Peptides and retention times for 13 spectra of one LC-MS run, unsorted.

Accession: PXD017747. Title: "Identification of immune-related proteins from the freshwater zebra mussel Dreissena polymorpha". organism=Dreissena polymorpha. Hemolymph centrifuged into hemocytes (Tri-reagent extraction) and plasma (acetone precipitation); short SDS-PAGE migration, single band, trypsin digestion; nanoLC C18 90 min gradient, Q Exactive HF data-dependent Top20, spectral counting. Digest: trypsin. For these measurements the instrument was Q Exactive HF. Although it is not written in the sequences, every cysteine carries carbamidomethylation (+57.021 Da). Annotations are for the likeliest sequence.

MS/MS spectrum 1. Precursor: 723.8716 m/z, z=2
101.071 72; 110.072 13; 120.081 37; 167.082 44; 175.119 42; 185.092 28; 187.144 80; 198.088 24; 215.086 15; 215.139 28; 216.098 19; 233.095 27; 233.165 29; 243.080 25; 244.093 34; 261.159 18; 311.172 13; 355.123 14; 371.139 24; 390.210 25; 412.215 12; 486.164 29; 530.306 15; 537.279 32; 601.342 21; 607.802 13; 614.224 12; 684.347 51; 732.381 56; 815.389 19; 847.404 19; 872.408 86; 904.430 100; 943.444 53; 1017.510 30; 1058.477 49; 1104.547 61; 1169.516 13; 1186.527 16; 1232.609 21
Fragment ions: [(101.071, "Imm-Q"), (175.119, "y1"), (187.144, "a2"), (215.139, "b2"), (412.215, "b4-H2O"), (530.306, "y4"), (601.342, "y5"), (607.802, "y11-H2O++"), (732.381, "y6"), (847.404, "y7"), (904.430, "y8"), (1017.510, "y9"), (1104.547, "y10"), (1232.609, "y11")]
Proposed peptide: TLQSLGDMANQLR
Confidence in the match: 99%
Looks chimeric with: EMQDAGMFFTNR, charge 2, m/z 723.81; its peaks: y3 390.210, y4 537.279, y5 684.347, y6 815.389, y7 872.408, y8 943.444, y9 1058.477, y10 1186.527
tR = 66.5 min

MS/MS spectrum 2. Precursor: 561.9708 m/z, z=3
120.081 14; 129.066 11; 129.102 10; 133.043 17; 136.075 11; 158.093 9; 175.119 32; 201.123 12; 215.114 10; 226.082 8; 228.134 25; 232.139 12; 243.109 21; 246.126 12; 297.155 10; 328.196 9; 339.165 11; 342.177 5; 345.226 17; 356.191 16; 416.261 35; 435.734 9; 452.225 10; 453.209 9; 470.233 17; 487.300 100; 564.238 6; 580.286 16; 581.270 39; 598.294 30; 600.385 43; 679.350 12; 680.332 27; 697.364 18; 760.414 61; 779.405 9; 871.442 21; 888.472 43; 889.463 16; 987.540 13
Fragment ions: [(133.043, "Imm-C(cam)"), (158.093, "y1-NH3"), (175.119, "y1"), (215.114, "a2"), (226.082, "b2-NH3"), (228.134, "int. NL"), (232.139, "y2"), (243.109, "b2"), (328.196, "a3"), (339.165, "b3-NH3"), (342.177, "int. NLN"), (345.226, "y3"), (356.191, "b3"), (416.261, "y4"), (452.225, "b4-H2O"), (453.209, "b4-NH3"), (470.233, "b4"), (487.300, "y5"), (580.286, "b5-H2O"), (581.270, "b5-NH3"), (598.294, "b5"), (600.385, "y6"), (679.350, "b6-H2O"), (680.332, "b6-NH3"), (697.364, "b6"), (760.414, "y7"), (779.405, "b7-NH3"), (871.442, "y8-NH3"), (888.472, "y8"), (987.540, "y9")]
Proposed peptide: QNLNQVVQCIAALGR
Confidence in the match: 99%
tR = 80.8 min

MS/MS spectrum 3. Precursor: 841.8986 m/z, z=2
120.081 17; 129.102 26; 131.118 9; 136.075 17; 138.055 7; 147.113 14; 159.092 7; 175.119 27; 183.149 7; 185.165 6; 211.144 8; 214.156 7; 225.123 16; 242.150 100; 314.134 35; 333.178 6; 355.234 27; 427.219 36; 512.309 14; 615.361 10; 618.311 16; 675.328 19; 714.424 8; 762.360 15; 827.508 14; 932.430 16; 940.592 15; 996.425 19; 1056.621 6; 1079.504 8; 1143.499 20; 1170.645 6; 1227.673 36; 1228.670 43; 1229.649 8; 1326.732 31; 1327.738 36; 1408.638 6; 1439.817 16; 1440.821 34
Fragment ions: [(120.081, "Imm-F"), (129.102, "y1-H2O"), (147.113, "y1"), (183.149, "a2"), (211.144, "b2"), (314.134, "int. PTD"), (333.178, "y3"), (427.219, "b4"), (618.311, "y6"), (675.328, "y7"), (762.360, "y8"), (932.430, "y10-CH4SO"), (996.425, "y10"), (1079.504, "y11-CH4SO"), (1143.499, "y11")]
Proposed peptide: IPTDLFSM(ox)SGPSTADK
Confidence in the match: 99%
Looks chimeric with: IQIVGDDLLVTNPKR, charge 2, m/z 840.98; its peaks: y1 175.119, b2 242.150, b3 355.234, y6 714.424, y7 827.508, y8 940.592, y10 1170.645, y11 1227.673, y12 1326.732, y13 1439.817
tR = 62.5 min

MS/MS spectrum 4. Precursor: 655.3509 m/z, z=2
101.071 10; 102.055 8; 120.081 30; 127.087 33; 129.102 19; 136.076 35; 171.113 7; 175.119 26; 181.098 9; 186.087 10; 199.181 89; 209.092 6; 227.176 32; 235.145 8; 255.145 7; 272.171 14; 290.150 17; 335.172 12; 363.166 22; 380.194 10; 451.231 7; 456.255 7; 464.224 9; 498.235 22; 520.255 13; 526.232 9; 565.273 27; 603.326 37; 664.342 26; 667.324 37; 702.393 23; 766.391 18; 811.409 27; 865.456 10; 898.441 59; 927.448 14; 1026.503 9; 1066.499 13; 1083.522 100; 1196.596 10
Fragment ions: [(101.071, "Imm-Q"), (102.055, "Imm-E"), (120.081, "Imm-F"), (171.113, "int. LG"), (175.119, "y1"), (186.087, "int. GQ"), (199.181, "a2"), (227.176, "b2"), (363.166, "int. QSF"), (451.231, "y3"), (565.273, "y4"), (664.342, "y5"), (811.409, "y6"), (898.441, "y7"), (1026.503, "y8"), (1066.499, "y9-NH3"), (1083.522, "y9"), (1196.596, "y10")]
Proposed peptide: LLGQSFVNFER
Confidence in the match: 99%
tR = 71.4 min

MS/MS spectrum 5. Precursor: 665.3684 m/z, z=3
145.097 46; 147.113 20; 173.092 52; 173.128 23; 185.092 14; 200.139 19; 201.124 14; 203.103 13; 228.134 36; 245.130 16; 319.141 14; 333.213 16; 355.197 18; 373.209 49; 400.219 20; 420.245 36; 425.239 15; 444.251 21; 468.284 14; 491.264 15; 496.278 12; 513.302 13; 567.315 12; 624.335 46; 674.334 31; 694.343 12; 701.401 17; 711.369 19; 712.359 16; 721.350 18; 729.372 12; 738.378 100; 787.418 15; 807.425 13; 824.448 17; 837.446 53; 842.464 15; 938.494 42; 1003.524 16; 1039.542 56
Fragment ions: [(145.097, "a2"), (147.113, "y1"), (173.092, "b2"), (173.128, "int. SL-CO"), (185.092, "int. TT-H2O"), (200.139, "int. LN-CO"), (201.124, "int. SL"), (203.103, "int. TT"), (228.134, "int. LN"), (319.141, "int. NGF"), (333.213, "y3"), (400.219, "b4"), (420.245, "y4"), (496.278, "b5-NH3"), (513.302, "b5"), (567.315, "y5"), (624.335, "y6"), (711.369, "b7-H2O"), (721.350, "y7-NH3"), (729.372, "b7"), (738.378, "y7"), (824.448, "b8-H2O"), (837.446, "y8"), (842.464, "b8"), (938.494, "y9"), (1039.542, "y10")]
Proposed peptide: TALNIESLITTVNGFSSVK
Confidence in the match: 99%
Looks chimeric with: FPFVPIVDGSFLTEAPEK, charge 3, m/z 665.02; its peaks: b2 245.130, y3 373.209, b4 491.264, y6 674.334, b6 701.401, y7 787.418
tR = 87.9 min

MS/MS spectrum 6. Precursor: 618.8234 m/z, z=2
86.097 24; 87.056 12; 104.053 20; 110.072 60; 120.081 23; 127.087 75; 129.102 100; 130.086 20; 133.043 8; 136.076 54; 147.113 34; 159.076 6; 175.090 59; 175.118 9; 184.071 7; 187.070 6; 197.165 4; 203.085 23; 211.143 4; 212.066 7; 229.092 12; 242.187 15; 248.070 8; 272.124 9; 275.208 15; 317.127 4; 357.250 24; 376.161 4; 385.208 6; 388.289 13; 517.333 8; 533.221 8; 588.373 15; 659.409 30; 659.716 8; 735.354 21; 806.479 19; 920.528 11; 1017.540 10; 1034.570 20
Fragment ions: [(86.097, "Imm-L/I"), (87.056, "Imm-N"), (104.053, "Imm-M"), (120.081, "Imm-F"), (129.102, "y1-H2O"), (130.086, "y1-NH3"), (147.113, "y1"), (175.090, "a2"), (203.085, "b2"), (229.092, "int. NN"), (242.187, "int. LK"), (272.124, "int. AAE"), (275.208, "y2"), (317.127, "b3"), (376.161, "int. NNF"), (385.208, "int. AAEL"), (388.289, "y3"), (517.333, "y4"), (588.373, "y5"), (659.409, "y6"), (806.479, "y7"), (920.528, "y8"), (1017.540, "y9-NH3"), (1034.570, "y9")]
Proposed peptide: AMNNFAAELKK
Confidence in the match: 99%
tR = 40.3 min

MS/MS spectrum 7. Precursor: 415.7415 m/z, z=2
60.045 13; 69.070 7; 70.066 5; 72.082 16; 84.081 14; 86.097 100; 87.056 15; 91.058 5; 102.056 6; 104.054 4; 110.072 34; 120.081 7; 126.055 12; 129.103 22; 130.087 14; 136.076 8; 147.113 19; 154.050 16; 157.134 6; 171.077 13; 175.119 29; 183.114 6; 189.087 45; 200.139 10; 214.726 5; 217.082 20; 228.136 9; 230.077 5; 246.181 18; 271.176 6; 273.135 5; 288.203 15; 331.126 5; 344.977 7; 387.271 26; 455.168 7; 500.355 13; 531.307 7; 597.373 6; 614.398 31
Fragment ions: [(60.045, "a1"), (72.082, "Imm-V"), (86.097, "Imm-L/I"), (87.056, "Imm-N"), (102.056, "Imm-E"), (175.119, "y1"), (189.087, "a2"), (200.139, "int. NI-CO"), (217.082, "b2"), (228.136, "int. NI"), (271.176, "y2-NH3"), (288.203, "y2"), (331.126, "b3"), (387.271, "y3"), (500.355, "y4"), (597.373, "y5-NH3"), (614.398, "y5")]
Proposed peptide: SENIVLR
Confidence in the match: 99%
tR = 35.6 min

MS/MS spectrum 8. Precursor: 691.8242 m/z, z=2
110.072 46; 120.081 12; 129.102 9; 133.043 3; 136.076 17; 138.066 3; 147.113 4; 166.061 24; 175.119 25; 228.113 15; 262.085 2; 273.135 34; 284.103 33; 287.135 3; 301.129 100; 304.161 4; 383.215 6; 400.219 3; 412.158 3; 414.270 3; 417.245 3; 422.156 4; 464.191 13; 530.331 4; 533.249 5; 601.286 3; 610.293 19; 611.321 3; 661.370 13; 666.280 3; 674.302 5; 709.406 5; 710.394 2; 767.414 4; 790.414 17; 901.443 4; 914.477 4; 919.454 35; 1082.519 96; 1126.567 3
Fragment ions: [(110.072, "Imm-H"), (136.076, "Imm-Y"), (175.119, "y1"), (273.135, "a2"), (287.135, "y2-NH3"), (301.129, "b2"), (304.161, "y2"), (400.219, "y3-NH3"), (417.245, "y3"), (422.156, "int. YEE"), (464.191, "b3"), (530.331, "y4"), (533.249, "y8-NH3++"), (601.286, "y9-H2O++"), (610.293, "y9++"), (661.370, "y5"), (790.414, "y6"), (901.443, "y7-H2O"), (919.454, "y7"), (1082.519, "y8")]
Proposed peptide: YHYEEMLLER
Confidence in the match: 99%
tR = 53.9 min

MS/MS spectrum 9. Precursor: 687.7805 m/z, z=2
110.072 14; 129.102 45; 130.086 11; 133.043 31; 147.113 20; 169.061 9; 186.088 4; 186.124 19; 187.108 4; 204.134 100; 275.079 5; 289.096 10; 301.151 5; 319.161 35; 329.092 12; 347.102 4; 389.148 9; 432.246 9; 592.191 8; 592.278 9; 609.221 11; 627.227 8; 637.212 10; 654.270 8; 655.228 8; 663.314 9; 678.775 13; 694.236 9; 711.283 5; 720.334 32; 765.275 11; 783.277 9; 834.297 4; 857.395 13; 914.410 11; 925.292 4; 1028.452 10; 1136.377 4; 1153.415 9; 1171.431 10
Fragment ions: [(110.072, "Imm-H"), (129.102, "y1-H2O"), (130.086, "y1-NH3"), (133.043, "Imm-C(cam)"), (147.113, "y1"), (169.061, "b2-H2O"), (186.124, "y2-H2O"), (187.108, "y2-NH3"), (204.134, "y2"), (275.079, "int. CN"), (289.096, "int. GAC"), (301.151, "y3-H2O"), (319.161, "y3"), (329.092, "b3-H2O"), (347.102, "b3"), (389.148, "int. CLD"), (432.246, "y4"), (592.278, "y5"), (627.227, "a6"), (637.212, "b6-H2O"), (655.228, "b6"), (663.314, "y6"), (678.775, "prec-H2O++"), (694.236, "b7-H2O"), (720.334, "y7"), (765.275, "b8-H2O"), (783.277, "b8"), (857.395, "y8"), (914.410, "y9"), (1028.452, "y10"), (1153.415, "b11-H2O"), (1171.431, "b11")]
Proposed peptide: EGCNGHGACLDGK
Confidence in the match: 99%
tR = 14.2 min

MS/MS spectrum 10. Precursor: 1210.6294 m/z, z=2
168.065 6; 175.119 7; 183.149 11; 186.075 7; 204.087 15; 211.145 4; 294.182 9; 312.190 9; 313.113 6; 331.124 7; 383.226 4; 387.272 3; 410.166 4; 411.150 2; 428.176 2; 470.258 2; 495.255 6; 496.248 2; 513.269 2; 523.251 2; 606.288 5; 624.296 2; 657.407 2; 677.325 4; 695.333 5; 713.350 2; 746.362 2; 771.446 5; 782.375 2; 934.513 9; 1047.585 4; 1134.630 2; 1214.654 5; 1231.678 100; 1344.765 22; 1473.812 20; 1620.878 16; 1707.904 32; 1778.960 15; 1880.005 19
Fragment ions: [(175.119, "y1"), (183.149, "int. PI-CO"), (211.145, "int. PI"), (294.182, "int. PIT-H2O"), (312.190, "int. PIT"), (313.113, "b3-H2O"), (331.124, "b3"), (383.226, "int. PITA"), (387.272, "y3"), (410.166, "b4-H2O"), (411.150, "b4-NH3"), (428.176, "b4"), (523.251, "b5-H2O"), (624.296, "b6-H2O"), (657.407, "y6"), (695.333, "b7-H2O"), (713.350, "b7"), (771.446, "y7"), (782.375, "b8-H2O"), (934.513, "y8"), (1047.585, "y9"), (1134.630, "y10"), (1214.654, "y11-NH3"), (1231.678, "y11"), (1344.765, "y12"), (1473.812, "y13"), (1620.878, "y14"), (1707.904, "y15"), (1778.960, "y16"), (1880.005, "y17")]
Proposed peptide: ESNPITASFELPSLYNGNVVLR
Confidence in the match: 99%
tR = 85.6 min

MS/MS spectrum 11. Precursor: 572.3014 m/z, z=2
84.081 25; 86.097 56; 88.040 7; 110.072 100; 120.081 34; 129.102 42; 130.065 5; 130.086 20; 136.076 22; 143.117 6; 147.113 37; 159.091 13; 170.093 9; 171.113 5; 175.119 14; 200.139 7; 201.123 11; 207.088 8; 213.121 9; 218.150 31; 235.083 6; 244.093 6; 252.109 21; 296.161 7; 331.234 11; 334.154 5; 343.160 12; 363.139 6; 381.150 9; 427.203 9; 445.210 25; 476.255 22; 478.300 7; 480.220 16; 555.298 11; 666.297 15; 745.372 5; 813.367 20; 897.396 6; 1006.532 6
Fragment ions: [(84.081, "Imm-K-NH3"), (86.097, "Imm-L/I"), (110.072, "Imm-H"), (120.081, "Imm-F"), (129.102, "y1-H2O"), (130.086, "y1-NH3"), (147.113, "y1"), (159.091, "Imm-W"), (200.139, "y2-H2O"), (201.123, "y2-NH3"), (218.150, "y2"), (235.083, "b2-NH3"), (244.093, "int. NE"), (252.109, "b2"), (331.234, "y3"), (334.154, "int. WF"), (343.160, "int. NEV"), (363.139, "b3-H2O"), (381.150, "b3"), (478.300, "y4"), (480.220, "b4"), (666.297, "b5"), (813.367, "b6"), (1006.532, "y8")]
Proposed peptide: HNEVWFLAK
Confidence in the match: 99%
tR = 57.1 min

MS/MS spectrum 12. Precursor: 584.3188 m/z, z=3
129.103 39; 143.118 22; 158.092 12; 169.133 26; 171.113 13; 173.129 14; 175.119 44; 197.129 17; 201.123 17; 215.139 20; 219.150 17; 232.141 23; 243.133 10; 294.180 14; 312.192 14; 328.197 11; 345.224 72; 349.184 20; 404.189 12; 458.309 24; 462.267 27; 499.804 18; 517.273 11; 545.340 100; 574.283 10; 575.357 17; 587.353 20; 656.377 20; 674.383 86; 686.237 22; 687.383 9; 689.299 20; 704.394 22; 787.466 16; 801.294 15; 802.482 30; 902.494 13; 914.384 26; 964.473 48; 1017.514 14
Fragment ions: [(143.118, "int. IG-CO"), (158.092, "y1-NH3"), (171.113, "int. IG"), (173.129, "int. SI-CO"), (175.119, "y1"), (197.129, "int. TL-H2O"), (201.123, "int. SI"), (215.139, "int. TL"), (243.133, "int. LE"), (294.180, "b5++"), (312.192, "int. PTL"), (328.197, "y3-NH3"), (345.224, "y3"), (458.309, "y4"), (545.340, "y5"), (574.283, "y10-NH3++"), (587.353, "b5"), (656.377, "y6-H2O"), (674.383, "y6"), (787.466, "y7"), (902.494, "y8"), (964.473, "b8"), (1017.514, "y9")]
Proposed peptide: KFPTLFDDLESIGIR
Confidence in the match: 99%
tR = 84.5 min

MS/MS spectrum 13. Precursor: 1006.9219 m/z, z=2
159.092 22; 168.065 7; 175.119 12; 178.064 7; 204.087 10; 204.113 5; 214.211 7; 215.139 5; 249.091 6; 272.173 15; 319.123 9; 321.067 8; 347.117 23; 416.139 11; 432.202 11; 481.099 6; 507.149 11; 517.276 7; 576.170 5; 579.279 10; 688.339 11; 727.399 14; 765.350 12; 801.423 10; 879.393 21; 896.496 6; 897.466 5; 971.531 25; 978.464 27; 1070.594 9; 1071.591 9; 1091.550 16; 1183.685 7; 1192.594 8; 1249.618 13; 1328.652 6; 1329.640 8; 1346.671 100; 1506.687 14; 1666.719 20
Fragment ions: [(159.092, "Imm-W"), (175.119, "y1"), (215.139, "int. TI"), (272.173, "y2"), (319.123, "a2"), (321.067, "int. CC"), (347.117, "b2"), (432.202, "y3"), (481.099, "int. CCC"), (507.149, "b3"), (579.279, "y4"), (765.350, "y5"), (879.393, "y6"), (978.464, "y7"), (1091.550, "y8"), (1192.594, "y9"), (1249.618, "y10"), (1328.652, "y11-H2O"), (1329.640, "y11-NH3"), (1346.671, "y11"), (1506.687, "y12"), (1666.719, "y13")]
Proposed peptide: WCCCPGTIVNWFCPR
Confidence in the match: 99%
Looks chimeric with: LENEETLLVGILGNGANQK, charge 2, m/z 1006.54; its peaks: y5 517.276, y7 688.339, y8 801.423, y10 971.531, y11 1070.594, y12 1183.685
tR = 81.9 min